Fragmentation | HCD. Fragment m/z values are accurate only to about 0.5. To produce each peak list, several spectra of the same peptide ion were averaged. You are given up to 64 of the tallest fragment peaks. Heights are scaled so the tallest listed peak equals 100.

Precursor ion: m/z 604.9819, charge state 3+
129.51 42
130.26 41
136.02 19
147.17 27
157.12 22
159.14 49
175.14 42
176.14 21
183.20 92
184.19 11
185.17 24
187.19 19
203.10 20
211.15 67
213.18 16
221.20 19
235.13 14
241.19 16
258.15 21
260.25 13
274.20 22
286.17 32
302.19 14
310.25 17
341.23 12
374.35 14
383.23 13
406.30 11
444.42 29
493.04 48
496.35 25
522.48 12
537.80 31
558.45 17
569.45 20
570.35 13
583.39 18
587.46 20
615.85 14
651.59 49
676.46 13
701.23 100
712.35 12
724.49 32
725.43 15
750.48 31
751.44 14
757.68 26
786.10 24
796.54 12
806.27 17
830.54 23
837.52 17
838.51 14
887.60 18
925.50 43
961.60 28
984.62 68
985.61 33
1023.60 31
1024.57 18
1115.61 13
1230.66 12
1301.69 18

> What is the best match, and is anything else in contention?
TTPLVADMPHYNVNLK (near certain, 99%)

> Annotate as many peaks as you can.
ion	m/z
y12++	701.23
y8	984.62
y11++	651.59
y8++	493.04
a2	175.14
y8 isotope	985.61
y14+++	537.80
y6	750.48
y7++	444.42
y1	147.17
y13++	757.68
b2-H2O	185.17
b2	203.10
y5	587.46
y5-H2O	569.45
Imm-Y	136.02
b6	583.39
y11	1301.69
y7	887.60
y14++	806.27
y9++	558.45
y3	374.35
y10++	615.85
y6 isotope	751.44
y9	1115.61
y2	260.25
y10	1230.66
b8-H2O++	406.30

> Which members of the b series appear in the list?
b2 and b6.

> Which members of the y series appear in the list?
y1, y2, y3, y5, y6, y7, y8, y9, y10, y11, y12, y13 and y14.